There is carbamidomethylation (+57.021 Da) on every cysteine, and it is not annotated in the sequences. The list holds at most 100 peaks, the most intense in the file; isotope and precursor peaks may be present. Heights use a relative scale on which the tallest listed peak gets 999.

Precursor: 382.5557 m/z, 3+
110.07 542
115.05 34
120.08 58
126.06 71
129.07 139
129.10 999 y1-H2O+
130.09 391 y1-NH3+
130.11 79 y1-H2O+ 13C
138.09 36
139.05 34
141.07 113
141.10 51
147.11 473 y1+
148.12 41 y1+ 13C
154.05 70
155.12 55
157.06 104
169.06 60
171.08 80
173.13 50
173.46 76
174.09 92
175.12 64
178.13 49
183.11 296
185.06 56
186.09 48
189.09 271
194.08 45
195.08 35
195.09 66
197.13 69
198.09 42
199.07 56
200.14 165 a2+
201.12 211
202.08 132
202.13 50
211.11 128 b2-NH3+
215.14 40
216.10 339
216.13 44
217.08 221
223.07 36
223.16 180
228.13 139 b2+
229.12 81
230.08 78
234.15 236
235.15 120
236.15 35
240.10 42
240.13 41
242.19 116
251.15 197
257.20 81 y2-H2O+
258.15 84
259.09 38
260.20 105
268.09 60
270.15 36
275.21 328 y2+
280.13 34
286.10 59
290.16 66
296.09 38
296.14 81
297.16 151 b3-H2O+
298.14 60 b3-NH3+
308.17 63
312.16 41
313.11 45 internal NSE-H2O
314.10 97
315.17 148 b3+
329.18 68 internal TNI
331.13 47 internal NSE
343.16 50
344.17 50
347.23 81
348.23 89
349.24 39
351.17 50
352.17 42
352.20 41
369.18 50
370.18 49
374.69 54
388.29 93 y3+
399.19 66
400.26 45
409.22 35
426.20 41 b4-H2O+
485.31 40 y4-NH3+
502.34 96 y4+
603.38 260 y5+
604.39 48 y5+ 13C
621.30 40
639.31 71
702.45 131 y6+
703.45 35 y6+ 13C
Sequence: LNSEVTNIKK
Estimated probability: 0.99
Monoisotopic mass: 1144.6452 Da
Mass error: +0.1 ppm
Bond coverage: 8 of 9
Source protein: FAD dependent oxidoreductase (glpO, D5RC44)
Residues: 190-199
Organism: Fusobacterium nucleatum
Order not shown by the fragments: L1-N2

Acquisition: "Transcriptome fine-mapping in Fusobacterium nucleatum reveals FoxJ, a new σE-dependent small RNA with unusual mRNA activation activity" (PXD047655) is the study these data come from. Material from Fusobacterium nucleatum subsp. nucleatum ATCC 23726 was analysed. The sample: strain: ATCC 23726; material: cells; genome: NZ_CP028109.1. Proteins were proteolysed with trypsin. For these measurements the instrument was Orbitrap Fusion and fragmentation was done by HCD.